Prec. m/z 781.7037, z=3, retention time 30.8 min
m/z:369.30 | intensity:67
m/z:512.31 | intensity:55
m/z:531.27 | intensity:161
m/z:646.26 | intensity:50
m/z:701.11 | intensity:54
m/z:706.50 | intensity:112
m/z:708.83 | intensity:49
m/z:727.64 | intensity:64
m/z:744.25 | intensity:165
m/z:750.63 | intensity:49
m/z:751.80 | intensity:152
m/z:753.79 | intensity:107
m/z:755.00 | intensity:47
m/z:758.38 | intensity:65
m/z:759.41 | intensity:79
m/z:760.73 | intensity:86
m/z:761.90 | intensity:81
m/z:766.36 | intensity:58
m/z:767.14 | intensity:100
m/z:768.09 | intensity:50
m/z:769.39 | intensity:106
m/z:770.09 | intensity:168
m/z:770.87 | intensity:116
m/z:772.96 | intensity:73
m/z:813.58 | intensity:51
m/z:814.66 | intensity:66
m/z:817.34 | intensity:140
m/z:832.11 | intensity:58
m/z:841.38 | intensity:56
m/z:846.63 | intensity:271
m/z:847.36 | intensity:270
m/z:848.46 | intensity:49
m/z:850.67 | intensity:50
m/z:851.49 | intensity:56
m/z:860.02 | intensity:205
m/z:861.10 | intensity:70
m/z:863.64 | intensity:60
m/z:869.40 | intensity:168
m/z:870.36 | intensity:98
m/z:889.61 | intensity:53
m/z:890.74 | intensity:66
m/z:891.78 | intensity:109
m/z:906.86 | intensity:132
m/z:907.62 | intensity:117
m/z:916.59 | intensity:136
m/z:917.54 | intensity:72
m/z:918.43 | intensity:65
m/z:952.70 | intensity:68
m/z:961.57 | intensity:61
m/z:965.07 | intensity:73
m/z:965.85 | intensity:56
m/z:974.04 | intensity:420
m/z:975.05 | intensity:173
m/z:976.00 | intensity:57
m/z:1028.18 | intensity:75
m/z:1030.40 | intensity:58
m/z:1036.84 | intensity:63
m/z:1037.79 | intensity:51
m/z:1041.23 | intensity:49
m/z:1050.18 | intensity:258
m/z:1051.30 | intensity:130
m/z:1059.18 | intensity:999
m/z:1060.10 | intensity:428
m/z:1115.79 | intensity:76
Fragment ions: no ion series assigned
Call: unidentified
Measured neutral mass: 2342.089 Da

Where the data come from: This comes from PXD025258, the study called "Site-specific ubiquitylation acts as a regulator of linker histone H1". Proteolysis: trypsin. Fragmented by CID. MS2 resolution: low (0.5 m/z tolerance).